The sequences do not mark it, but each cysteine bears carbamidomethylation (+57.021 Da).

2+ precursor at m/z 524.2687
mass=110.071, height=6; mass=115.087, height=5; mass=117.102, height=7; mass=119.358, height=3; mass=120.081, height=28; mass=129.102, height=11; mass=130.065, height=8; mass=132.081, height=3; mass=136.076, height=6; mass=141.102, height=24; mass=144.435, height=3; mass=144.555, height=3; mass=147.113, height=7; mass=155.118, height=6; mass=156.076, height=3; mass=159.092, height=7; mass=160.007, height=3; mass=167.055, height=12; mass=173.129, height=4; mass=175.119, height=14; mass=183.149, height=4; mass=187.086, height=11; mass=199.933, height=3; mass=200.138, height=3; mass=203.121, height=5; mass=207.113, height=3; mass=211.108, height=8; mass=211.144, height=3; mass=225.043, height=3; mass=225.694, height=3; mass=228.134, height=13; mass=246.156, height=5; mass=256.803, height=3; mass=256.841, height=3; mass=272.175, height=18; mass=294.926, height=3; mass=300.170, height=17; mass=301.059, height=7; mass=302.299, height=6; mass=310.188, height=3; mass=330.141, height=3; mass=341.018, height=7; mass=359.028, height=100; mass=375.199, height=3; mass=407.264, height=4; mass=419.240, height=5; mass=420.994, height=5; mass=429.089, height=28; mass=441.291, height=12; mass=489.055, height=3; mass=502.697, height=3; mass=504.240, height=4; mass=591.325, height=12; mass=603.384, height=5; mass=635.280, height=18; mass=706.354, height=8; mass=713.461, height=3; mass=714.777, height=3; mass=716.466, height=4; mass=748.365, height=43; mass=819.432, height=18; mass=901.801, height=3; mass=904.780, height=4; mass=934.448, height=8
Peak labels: {"159.092": "immonium W", "175.119": "y1", "246.156": "y2", "272.175": "a2", "300.170": "b2", "375.199": "y3", "504.240": "y4", "635.280": "y5", "748.365": "y6", "934.448": "y7"}
Putative peptide: LWLMEEAR (0.99)
PTMs: none
Molecular formula: C47H74N12O13S
Monoisotopic mass: 1046.5219 Da
Mass error: +0.9 ppm
Matched intensity: 23%
Bonds covered: 7 of 7
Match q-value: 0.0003
Protein match: Argininosuccinate lyase (A0A0F7SMB7)
Species: Phaffia rhodozyma
Observed mass: 1046.523 Da

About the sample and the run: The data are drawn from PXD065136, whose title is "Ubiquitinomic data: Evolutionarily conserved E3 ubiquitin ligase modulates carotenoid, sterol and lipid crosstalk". The sample derives from Phaffia rhodozyma. Conditions of this sample: strain: CBS 6938; material: cells; time: 12 h culture; extract: K-ε-GG ubiquitin remnant peptide enrichment. Digestion of the proteins employed trypsin. How were the spectra acquired? On Q Exactive HF-X, using HCD.